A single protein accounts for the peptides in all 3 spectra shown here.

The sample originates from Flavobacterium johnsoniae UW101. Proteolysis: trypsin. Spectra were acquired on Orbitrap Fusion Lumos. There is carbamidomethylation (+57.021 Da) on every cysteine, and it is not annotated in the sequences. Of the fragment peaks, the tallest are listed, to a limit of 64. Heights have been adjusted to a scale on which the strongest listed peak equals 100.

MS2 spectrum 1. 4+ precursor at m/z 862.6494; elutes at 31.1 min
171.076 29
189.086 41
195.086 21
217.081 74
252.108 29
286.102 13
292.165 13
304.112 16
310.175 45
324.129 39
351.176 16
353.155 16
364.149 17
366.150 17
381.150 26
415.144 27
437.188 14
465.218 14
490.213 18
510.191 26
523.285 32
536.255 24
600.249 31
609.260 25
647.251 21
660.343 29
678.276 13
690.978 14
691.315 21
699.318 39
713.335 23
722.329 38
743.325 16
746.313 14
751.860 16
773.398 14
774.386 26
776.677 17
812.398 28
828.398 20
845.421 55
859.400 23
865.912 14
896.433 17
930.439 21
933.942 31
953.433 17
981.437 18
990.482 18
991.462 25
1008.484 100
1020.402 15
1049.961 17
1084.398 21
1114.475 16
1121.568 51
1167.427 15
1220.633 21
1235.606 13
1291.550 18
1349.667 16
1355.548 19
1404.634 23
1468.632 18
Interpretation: TDSEFM(ox)HGYTLGLLHGEGHEVLYANHNVYK
Confidence in the match: confident
Close rivals: -
Assignments:
  1008.48 y8
  217.08 b2
  845.42 y7
  1121.57 y9
  310.18 y2
  189.09 a2
  324.13 internal HGE
  523.29 y4
  933.94 y16^2
  660.34 y5
  252.11 internal NH
  415.14 b4-H2O
  381.15 internal HGEG
  774.39 y6
  991.46 y8-NH3
  1404.63 b13-CH4SO
  195.09 internal HG
  1220.63 y10
  1084.40 b9
  828.40 y7-NH3
  1355.55 b12
  1468.63 b13
  1291.55 b12-CH4SO
  990.48 y17^2
  981.44 b18^2
  1049.96 b19^2
  364.15 internal SEF
  366.15 internal NHN
  743.33 b20^3
  351.18 internal HNV
  1349.67 y11
  304.11 b3
  1114.48 b20^2
  1167.43 b10-H2O
  1020.40 b9-CH4SO
  465.22 internal NHNV
  437.19 internal ANHN
  678.28 b12^2
  286.10 b3-H2O
  292.17 y2-H2O

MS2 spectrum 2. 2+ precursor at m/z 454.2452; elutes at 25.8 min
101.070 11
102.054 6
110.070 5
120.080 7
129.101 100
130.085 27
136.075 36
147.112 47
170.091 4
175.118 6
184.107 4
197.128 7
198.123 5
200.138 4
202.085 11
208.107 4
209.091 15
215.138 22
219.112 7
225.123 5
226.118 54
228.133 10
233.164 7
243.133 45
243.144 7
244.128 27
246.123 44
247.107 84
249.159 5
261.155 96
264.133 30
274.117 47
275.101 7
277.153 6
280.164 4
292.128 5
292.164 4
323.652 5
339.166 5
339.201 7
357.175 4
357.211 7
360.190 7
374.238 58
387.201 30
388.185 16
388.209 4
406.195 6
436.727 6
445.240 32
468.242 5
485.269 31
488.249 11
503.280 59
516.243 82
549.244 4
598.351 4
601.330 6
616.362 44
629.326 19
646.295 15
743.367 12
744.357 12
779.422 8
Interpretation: QYLEINK
Confidence in the match: confident
Close rivals: -
Assignments:
  129.10 y1-H2O
  261.16 y2
  516.24 b4-H2O
  503.28 y4
  374.24 y3
  147.11 y1
  274.12 b2-H2O
  243.13 internal LE
  616.36 y5
  136.08 imm(Y)
  445.24 precursor-H2O^2
  485.27 y4-H2O
  387.20 b3-H2O
  264.13 a2
  130.09 y1-NH3
  244.13 y2-NH3
  215.14 internal LE-CO
  629.33 b5-H2O
  388.19 b3-NH3
  743.37 b6-H2O
  744.36 b6-NH3
  101.07 a1
  228.13 internal IN
  779.42 y6
  275.10 b2-NH3
  357.21 y3-NH3
  243.14 y2-H2O
  102.05 imm(E)
  277.15 internal YL
  406.20 internal YLE
  249.16 internal YL-CO
  225.12 internal LE-H2O
  339.17 internal EIN-H2O
  292.13 b2
  357.18 internal EIN
  200.14 internal IN-CO
  598.35 y5-H2O

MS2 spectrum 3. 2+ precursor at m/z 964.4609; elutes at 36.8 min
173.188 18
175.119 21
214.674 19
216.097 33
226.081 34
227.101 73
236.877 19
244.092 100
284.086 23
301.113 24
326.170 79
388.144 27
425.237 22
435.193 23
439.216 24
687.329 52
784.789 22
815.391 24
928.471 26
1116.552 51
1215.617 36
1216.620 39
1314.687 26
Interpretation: NEGSPEVVTSIQTFYEK
Confidence in the match: confident
Close rivals: -
Assignments:
  244.09 b2
  326.17 internal PEV
  227.10 internal PE
  687.33 y5
  1116.55 y9
  1216.62 y10 13C
  1215.62 y10
  226.08 b2-H2O
  216.10 a2
  388.14 b4
  1314.69 y11
  928.47 y7
  815.39 y6
  439.22 y3
  301.11 b3
  284.09 b3-NH3
  425.24 internal PEVV

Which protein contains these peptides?
tRNA (guanine-N(7)-)-methyltransferase (trmB, A5FKA8).

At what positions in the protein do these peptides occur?
TDSEFMHGYTLGLLHGEGHEVLYANHNVYK (161-190), NEGSPEVVTSIQTFYEK (191-207), QYLEINK (208-214).

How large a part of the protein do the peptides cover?
24% (54 of 225 residues).